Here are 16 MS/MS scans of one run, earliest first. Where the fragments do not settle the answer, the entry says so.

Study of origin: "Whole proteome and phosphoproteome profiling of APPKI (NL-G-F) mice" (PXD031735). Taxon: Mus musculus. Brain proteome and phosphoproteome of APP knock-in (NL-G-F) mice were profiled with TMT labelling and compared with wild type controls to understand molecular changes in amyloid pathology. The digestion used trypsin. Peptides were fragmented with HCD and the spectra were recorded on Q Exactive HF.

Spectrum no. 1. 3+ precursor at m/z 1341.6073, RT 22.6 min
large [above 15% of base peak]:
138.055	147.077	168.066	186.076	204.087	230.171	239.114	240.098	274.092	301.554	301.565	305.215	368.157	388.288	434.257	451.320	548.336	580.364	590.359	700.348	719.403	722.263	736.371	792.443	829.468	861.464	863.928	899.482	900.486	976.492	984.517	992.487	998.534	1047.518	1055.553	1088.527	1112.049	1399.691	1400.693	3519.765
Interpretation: (tmtpro)-EREHQASQEAQQQQQQQGLS(ph)DQDS(ph)PDEK(tmtpro) isolated at M+2
P(correct): 0.80
Observed mass: 4021.800 Da (M+2 peak)
Labelled peaks:
305.215,whole tag
434.257,b1
451.320,y1
580.364,y2
590.359,b2
700.348,b9 2+
719.403,b3
792.443,y4
861.464,y5-H3PO4
863.928,b12 2+
976.492,y6-H3PO4
984.517,b5
1055.553,b6
1399.691,b9
1400.693,b9 13C

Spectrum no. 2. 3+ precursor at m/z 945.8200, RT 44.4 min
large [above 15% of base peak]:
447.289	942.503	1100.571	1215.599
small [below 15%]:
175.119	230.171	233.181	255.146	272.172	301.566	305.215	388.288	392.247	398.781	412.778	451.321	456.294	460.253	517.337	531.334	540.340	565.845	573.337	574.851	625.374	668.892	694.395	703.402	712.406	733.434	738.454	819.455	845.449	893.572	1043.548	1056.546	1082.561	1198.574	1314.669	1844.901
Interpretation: (tmtpro)-SK(tmtpro)SPASTS(ph)SVN(deam)GTPGSQLSTPR
P(correct): 0.90
Intensity explained: 79%
Observed mass: 2834.438 Da
Labelled peaks:
175.119,y1
255.146,y2-NH3
272.172,y2
305.215,whole tag
392.247,b1
412.778,b2 2+
447.289,b3-H2O 2+
456.294,b3 2+
460.253,y4
531.334,b5-H2O 2+
540.340,b5 2+
573.337,y5
574.851,b6-H2O 2+
625.374,b7-H2O 2+
668.892,b8-H3PO4 2+
712.406,b9-H3PO4 2+
819.455,b11-H3PO4 2+
845.449,y8
893.572,b3-H2O
942.503,y9
1043.548,y10
1082.561,y11-H2O
1100.571,y11
1198.574,y12-NH3
1215.599,y12
1314.669,y13

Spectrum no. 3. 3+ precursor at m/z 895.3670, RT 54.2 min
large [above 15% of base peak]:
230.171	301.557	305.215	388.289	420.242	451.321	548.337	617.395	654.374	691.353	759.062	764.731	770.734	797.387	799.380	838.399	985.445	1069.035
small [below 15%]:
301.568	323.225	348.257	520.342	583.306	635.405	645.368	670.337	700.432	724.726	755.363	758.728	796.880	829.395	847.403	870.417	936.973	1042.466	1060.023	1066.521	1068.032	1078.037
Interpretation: (tmtpro)-DYSEADGLS(ph)ERT(ph)T(ph)PS(ph)K(tmtpro)
P(correct): 0.95
Intensity explained: 36%
Observed mass: 2683.079 Da
Labelled peaks:
305.215,whole tag
420.242,b1
451.321,y1
520.342,y2-H3PO4
583.306,b2
617.395,y3-H3PO4
670.337,b3
755.363,b11-H3PO4 2+
799.380,b4
870.417,b5
985.445,b6
1042.466,b7

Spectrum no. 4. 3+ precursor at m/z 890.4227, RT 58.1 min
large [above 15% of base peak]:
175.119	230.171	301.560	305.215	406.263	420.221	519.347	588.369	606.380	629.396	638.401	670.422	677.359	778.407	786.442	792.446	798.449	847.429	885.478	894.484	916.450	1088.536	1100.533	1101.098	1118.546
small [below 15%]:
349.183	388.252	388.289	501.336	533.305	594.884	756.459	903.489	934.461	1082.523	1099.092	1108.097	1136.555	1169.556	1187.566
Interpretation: (tmtpro)-TLS(ph)PAK(tmtpro)S(ph)PSSS(ph)TGSIASSR
P(correct): 0.70
Close rivals: (tmtpro)-TLS(ph)PAK(tmtpro)SPS(ph)SS(ph)TGSIASSR, 0.10; (tmtpro)-TLS(ph)PAK(tmtpro)S(ph)PSS(ph)STGSIASSR, 0.10
Observed mass: 2668.246 Da
Labelled peaks (first sequence):
175.119,y1
305.215,whole tag
349.183,y3
406.263,b1
420.221,y4
501.336,b2-H2O
519.347,b2
533.305,y5
588.369,b3-H3PO4
594.884,b6-H3PO4 2+
677.359,y7
756.459,b5-H3PO4
778.407,y8
847.429,y9-H3PO4
934.461,y10-H3PO4
1118.546,y12-H3PO4

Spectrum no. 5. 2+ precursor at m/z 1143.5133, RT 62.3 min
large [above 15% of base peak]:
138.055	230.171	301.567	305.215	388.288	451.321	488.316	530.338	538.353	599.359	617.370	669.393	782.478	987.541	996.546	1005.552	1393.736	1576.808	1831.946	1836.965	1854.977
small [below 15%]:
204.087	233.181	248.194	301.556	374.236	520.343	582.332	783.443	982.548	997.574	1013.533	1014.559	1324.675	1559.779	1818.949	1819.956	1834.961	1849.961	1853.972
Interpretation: (tmtpro)-S(ph)RS(ph)PS(ph)TESQLMSK(tmtpro)
P(correct): 0.40
Close rivals: (tmtpro)-S(ph)RS(ph)PST(ph)ESQLMSK(tmtpro), 0.25; (tmtpro)-S(ph)RSPS(ph)T(ph)ESQLMSK(tmtpro), 0.15; (tmtpro)-SRS(ph)PS(ph)T(ph)ESQLMSK(tmtpro), 0.10
Observed mass: 2285.012 Da
Labelled peaks (first sequence):
305.215,whole tag
451.321,y1
520.343,y2-H2O
530.338,b2-H3PO4
538.353,y2
669.393,y3
782.478,y4
997.574,y6
1393.736,y10-H3PO4

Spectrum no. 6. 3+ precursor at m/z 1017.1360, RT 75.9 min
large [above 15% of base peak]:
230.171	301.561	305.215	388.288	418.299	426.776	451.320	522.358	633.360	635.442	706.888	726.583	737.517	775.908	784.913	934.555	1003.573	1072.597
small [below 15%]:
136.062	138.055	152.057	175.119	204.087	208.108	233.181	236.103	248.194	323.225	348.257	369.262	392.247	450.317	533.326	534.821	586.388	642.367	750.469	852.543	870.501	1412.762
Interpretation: (tmtpro)-K(tmtpro)DS(ph)FSQESS(ph)PSS(ph)PSDLAK(tmtpro)
P(correct): 0.50
Close rivals: (tmtpro)-K(tmtpro)DS(ph)FSQESSPS(ph)S(ph)PSDLAK(tmtpro), 0.15; (tmtpro)-K(tmtpro)DS(ph)FSQES(ph)SPSS(ph)PSDLAK(tmtpro), 0.10
Observed mass: 3048.386 Da
Labelled peaks (first sequence):
305.215,whole tag
369.262,b1 2+
426.776,b2 2+
451.320,y1
522.358,y2
534.821,b4-H3PO4 2+
635.442,y3
642.367,b6-H3PO4 2+
706.888,b7-H3PO4 2+
737.517,b1
750.469,y4
852.543,b2
934.555,y6
1003.573,y7-H3PO4
1412.762,b7-H3PO4

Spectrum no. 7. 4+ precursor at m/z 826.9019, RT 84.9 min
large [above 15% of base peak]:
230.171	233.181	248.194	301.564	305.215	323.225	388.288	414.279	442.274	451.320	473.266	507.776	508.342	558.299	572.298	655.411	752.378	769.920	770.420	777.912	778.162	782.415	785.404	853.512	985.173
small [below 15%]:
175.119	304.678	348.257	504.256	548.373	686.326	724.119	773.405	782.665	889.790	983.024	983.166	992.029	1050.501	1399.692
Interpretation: (tmtpro)-HPSYRS(ph)EPSLEPESFRS(ph)PTFGK(tmtpro) isolated at M+1
P(correct): 0.75
Close rivals: (tmtpro)-HPSYRS(ph)EPSLEPES(ph)FRSPTFGK(tmtpro) isolated at M+1, 0.10
Observed mass: 3303.578 Da (M+1 peak)
Labelled peaks (first sequence):
304.678,b3-H2O 2+
305.215,whole tag
414.279,a1
442.274,b1
451.320,y1
473.266,b5 2+
504.256,int PSYR
507.776,b6-H3PO4 2+
508.342,y2
572.298,b7-H3PO4 2+
655.411,y3
769.920,y11-H3PO4 2+
770.420,y11-H3PO4 2+ 13C
785.404,b11-H3PO4 2+
853.512,y5
983.024,y15-H3PO4 2+

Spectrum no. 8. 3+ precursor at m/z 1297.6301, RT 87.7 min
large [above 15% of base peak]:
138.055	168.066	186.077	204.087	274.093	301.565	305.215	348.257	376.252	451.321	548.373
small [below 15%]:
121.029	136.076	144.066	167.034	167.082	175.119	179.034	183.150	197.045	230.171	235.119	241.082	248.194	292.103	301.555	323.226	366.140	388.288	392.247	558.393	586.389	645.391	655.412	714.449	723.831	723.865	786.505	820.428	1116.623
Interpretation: [+304.2071]-APISLSQDPS[+79.9663]PPLNGSTTSC[+58.0055]GPDRRTPS[+79.9663]PK[+304.2071] isolated at M+1
P(correct): 0.20
Close rivals: [+304.2071]-APISLSQDPSPPLNGSTTSC[+58.0055]GPDRRT[+79.9663]PS[+79.9663]PK[+304.2071] isolated at M+1, 0.10; [+304.2071]-APISLSQDPS[+79.9663]PPLNGSTTSC[+58.0055]GPDRRT[+79.9663]PSPK[+304.2071] isolated at M+1, 0.05
Observed mass: 3889.868 Da (M+1 peak)
Labelled peaks (first sequence):
305.215,whole tag
348.257,a1
376.252,b1
451.321,y1
548.373,y2
558.393,a3
586.389,b3
655.412,b4-H2O
714.449,y4-H3PO4
786.505,b5
1116.623,b8

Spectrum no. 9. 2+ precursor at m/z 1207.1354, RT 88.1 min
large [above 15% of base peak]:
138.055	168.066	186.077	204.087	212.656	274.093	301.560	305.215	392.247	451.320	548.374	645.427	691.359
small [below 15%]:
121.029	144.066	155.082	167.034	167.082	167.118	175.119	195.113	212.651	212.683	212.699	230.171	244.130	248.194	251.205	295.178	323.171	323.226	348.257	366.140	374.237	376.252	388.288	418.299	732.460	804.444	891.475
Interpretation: (tmtpro)-SPSDLSPES(ph)PVLSSPPK(tmtpro) isolated at M+1
P(correct): 0.75
Close rivals: (tmtpro)-SPSDLSPESPVLS(ph)SPPK(tmtpro) isolated at M+1, 0.15
Observed mass: 2412.256 Da (M+1 peak)
Labelled peaks (first sequence):
305.215,whole tag
392.247,b1
451.320,y1
548.374,y2
645.427,y3
691.359,b4
732.460,y4
804.444,b5
891.475,b6

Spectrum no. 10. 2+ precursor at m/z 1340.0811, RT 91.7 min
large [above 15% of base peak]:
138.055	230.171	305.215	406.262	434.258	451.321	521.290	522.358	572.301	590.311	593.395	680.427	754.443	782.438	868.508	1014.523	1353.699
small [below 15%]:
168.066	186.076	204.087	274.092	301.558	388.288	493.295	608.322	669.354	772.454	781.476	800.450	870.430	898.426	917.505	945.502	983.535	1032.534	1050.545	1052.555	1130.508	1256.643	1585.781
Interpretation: (tmtpro)-ESS(ph)PLYS(ph)PGFS(ph)DSTSAAK(tmtpro)
P(correct): 0.90
Close rivals: (tmtpro)-ESS(ph)PLY(ph)SPGFS(ph)DSTSAAK(tmtpro), 0.05
Intensity explained: 65%
Observed mass: 2678.148 Da
Labelled peaks (first sequence):
305.215,whole tag
406.262,a1
434.258,b1
451.321,y1
493.295,a2
521.290,b2
522.358,y2
590.311,b3-H3PO4
593.395,y3
680.427,y4
781.476,y5
800.450,b5-H3PO4
868.508,y6
870.430,a5
898.426,b5
983.535,y7
1052.555,y8-H3PO4
1130.508,b7-H3PO4
1256.643,y10-H3PO4
1353.699,y11-H3PO4

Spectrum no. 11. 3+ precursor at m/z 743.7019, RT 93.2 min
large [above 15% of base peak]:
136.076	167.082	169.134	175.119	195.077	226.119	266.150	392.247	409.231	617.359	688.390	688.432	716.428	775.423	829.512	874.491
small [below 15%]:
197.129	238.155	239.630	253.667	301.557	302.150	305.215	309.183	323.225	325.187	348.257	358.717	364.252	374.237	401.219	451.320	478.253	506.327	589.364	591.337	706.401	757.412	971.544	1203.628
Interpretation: (tmtpro)-SPQVLYS(ph)PVSPLS(ph)PHR isolated at M+1
P(correct): 0.90
Close rivals: (tmtpro)-SPQVLY(ph)SPVSPLS(ph)PHR isolated at M+1, 0.10
Intensity explained: 76%
Observed mass: 2228.084 Da (M+1 peak)
Labelled peaks (first sequence):
136.076,imm. Y
169.134,int PV-CO
175.119,y1
197.129,int PV
226.119,int PQ
239.630,y4-H3PO4 2+
305.215,whole tag
325.187,int PQV
364.252,a1
392.247,b1
409.231,y3
478.253,y4-H3PO4
589.364,a3
591.337,y5-H3PO4
617.359,b3
688.390,y6-H3PO4
688.432,a4
716.428,b4
775.423,y7-H3PO4
829.512,b5
874.491,y8-H3PO4
971.544,y9-H3PO4

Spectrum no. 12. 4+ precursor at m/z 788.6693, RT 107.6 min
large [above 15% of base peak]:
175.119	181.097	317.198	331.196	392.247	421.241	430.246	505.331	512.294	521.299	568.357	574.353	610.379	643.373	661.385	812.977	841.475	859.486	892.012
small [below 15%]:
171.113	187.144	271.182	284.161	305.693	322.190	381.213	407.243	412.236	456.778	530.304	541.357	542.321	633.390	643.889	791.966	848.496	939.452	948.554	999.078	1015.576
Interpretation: (tmtpro)-SLS(ph)SPTVTLSAPLEGAK(tmtpro)DS(ph)PIRR isolated at M+1
P(correct): 0.50
Close rivals: (tmtpro)-SLSS(ph)PTVTLSAPLEGAK(tmtpro)DS(ph)PIRR isolated at M+1, 0.45
Observed mass: 3150.648 Da (M+1 peak)
Labelled peaks (first sequence):
175.119,y1
271.182,y4 2+
305.693,y5-H3PO4 2+
392.247,b1
505.331,b2
541.357,y4
574.353,b3-H3PO4
610.379,y5-H3PO4
661.385,b4-H3PO4
812.977,y12-H3PO4 2+
848.496,y13-H3PO4 2+
859.486,b6-H3PO4
892.012,y14-H3PO4 2+
939.452,b6-H2O
948.554,y15-H3PO4 2+
999.078,y16-H3PO4 2+

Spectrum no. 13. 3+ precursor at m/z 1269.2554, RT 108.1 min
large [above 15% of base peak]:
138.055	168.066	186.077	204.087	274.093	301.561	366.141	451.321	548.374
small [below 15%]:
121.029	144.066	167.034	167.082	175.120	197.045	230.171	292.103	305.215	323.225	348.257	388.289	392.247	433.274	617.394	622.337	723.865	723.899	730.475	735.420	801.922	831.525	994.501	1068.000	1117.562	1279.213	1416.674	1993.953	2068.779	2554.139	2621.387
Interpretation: (tmtpro)-STELGSDY(ph)YELSDSRGSAQESLDTIS(ph)PK(tmtpro) isolated at M+2
P(correct): 0.25
Close rivals: (tmtpro)-STELGSDYY(ph)ELSDSRGSAQESLDTIS(ph)PK(tmtpro) isolated at M+2, 0.20; (tmtpro)-STELGSDYYELSDSRGSAQES(ph)LDTIS(ph)PK(tmtpro) isolated at M+2, 0.10; (tmtpro)-STELGSDYYELSDS(ph)RGSAQESLDTIS(ph)PK(tmtpro) isolated at M+2, 0.10
Observed mass: 3804.744 Da (M+2 peak)
Labelled peaks (first sequence):
305.215,whole tag
392.247,b1
451.321,y1
548.374,y2
617.394,y3-H3PO4
622.337,b3
730.475,y4-H3PO4
735.420,b4
831.525,y5-H3PO4
994.501,b7

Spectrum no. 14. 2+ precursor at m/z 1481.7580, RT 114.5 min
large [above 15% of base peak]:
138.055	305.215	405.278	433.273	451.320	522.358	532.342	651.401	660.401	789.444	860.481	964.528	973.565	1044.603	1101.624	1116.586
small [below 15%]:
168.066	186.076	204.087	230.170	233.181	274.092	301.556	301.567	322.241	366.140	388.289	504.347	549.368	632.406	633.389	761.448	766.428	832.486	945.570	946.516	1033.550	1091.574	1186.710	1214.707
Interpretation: (tmtpro)-QVQEAIAGISSAAQATS(ph)PTDEAK(tmtpro) isolated at M+1
P(correct): 0.95
Intensity explained: 84%
Observed mass: 2961.501 Da (M+1 peak)
Labelled peaks:
305.215,whole tag
405.278,a1
433.273,b1
451.320,y1
504.347,a2
522.358,y2
532.342,b2
632.406,a3
633.389,y3-H2O
651.401,y3
660.401,b3
761.448,a4
766.428,y4
789.444,b4
832.486,a5
860.481,b5
945.570,a6
946.516,y6-H2O
964.528,y6
973.565,b6
1033.550,y7-H3PO4
1044.603,b7
1101.624,b8
1186.710,a9
1214.707,b9

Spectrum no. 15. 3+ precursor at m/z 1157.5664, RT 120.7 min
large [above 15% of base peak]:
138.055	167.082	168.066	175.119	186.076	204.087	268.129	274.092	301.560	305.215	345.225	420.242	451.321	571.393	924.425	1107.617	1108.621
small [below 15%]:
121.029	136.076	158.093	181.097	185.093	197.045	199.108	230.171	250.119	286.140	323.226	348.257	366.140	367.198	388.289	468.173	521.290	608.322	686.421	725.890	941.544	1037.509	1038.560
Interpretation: (tmtpro)-DTSSNDINGGVEPTPSTVSTPS(ph)PSADLLGLR isolated at M+2
P(correct): 0.75
Close rivals: (tmtpro)-DTSSNDINGGVEPTPSTVST(ph)PSPSADLLGLR isolated at M+2, 0.05
Observed mass: 3469.677 Da (M+2 peak)
Labelled peaks (first sequence):
158.093,y1-NH3
175.119,y1
268.129,int GVE-H2O
286.140,int GVE
305.215,whole tag
345.225,y3
420.242,b1
521.290,b2
571.393,y5
608.322,b3
686.421,y6
924.425,b6
941.544,y9
1037.509,b7
1107.617,y11-H3PO4
1108.621,y11-H3PO4 13C

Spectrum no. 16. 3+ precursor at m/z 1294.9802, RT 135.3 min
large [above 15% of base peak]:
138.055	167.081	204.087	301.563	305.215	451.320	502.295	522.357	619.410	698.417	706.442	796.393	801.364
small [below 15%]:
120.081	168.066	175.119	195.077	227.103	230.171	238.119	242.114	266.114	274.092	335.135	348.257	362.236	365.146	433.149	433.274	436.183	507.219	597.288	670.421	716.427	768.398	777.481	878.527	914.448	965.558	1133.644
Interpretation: (tmtpro)-GAS(ph)PVPESSLTADLLSVDAFAAPS(ph)PASTASPAK(tmtpro) isolated at M+2
P(correct): 0.60
Close rivals: (tmtpro)-GAS(ph)PVPESSLTADLLS(ph)VDAFAAPSPASTASPAK(tmtpro) isolated at M+2, 0.10; (tmtpro)-GAS(ph)PVPES(ph)SLTADLLSVDAFAAPSPASTASPAK(tmtpro) isolated at M+2, 0.10; (tmtpro)-GAS(ph)PVPESS(ph)LTADLLSVDAFAAPSPASTASPAK(tmtpro) isolated at M+2, 0.05
Observed mass: 3881.919 Da (M+2 peak)
Labelled peaks (first sequence):
120.081,imm. F
227.103,int PE
305.215,whole tag
362.236,b1
433.149,int APS(ph)P
433.274,b2
451.320,y1
502.295,b3-H3PO4
522.357,y2
597.288,int PVPESS
619.410,y3
698.417,b5-H3PO4
706.442,y4
768.398,a5
777.481,y5
796.393,b5
878.527,y6
965.558,y7
1133.644,y9